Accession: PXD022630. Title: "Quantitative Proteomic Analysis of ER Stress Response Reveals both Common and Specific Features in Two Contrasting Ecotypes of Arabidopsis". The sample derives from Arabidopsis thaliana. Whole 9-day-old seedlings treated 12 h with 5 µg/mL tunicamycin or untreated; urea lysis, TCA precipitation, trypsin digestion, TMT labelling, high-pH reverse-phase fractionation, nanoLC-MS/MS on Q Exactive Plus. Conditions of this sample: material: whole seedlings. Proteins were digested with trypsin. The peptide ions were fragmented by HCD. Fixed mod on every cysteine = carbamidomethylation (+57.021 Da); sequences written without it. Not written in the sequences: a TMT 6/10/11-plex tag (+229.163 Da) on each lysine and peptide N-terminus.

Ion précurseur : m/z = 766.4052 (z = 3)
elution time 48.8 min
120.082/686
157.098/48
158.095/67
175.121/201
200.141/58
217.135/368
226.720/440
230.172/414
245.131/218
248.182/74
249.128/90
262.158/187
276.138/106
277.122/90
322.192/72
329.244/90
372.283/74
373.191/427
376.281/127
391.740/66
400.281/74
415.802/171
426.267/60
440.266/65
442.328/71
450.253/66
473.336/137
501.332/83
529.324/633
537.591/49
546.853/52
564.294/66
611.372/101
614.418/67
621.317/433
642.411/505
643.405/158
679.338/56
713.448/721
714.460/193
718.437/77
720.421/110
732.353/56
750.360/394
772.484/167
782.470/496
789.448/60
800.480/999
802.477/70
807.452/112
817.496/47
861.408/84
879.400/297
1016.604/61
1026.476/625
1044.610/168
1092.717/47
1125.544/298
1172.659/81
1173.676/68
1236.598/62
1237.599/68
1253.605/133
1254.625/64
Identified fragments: 120.082 imm. F, 158.095 y1-NH3, 175.121 y1, 217.135 int. PF-CO, 230.172 cleaved tag, 245.131 int. PF, 249.128 int. FE-CO, 276.138 int. FQ, 277.122 int. FE, 322.192 y2, 372.283 a2, 373.191 int. PFQ, 400.281 b2, 450.253 y3, 501.332 a3, 529.324 b3, 564.294 y4, 614.418 a4, 621.317 y5, 642.411 b4, 643.405 b4 M+1, 713.448 b5, 714.460 b5 M+1, 732.353 y6-H2O, 750.360 y6, 772.484 a6, 782.470 b6-H2O, 800.480 b6, 879.400 y7, 1016.604 a8, 1026.476 y8, 1044.610 b8, 1125.544 y9, 1172.659 b9, 1173.676 b9 M+1, 1253.605 y10, 1254.625 y10 M+1
Assignment: GIEIASPFQVFEEGNQFR
ID confidence: high
Modifications: only the fixed ones; Matched intensity: 79%; Backbone bonds with an ion: 15 of 17; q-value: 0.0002; Observed mass: 2296.194 Da; Residues whose order the peaks leave open: G1-I2, P7-F8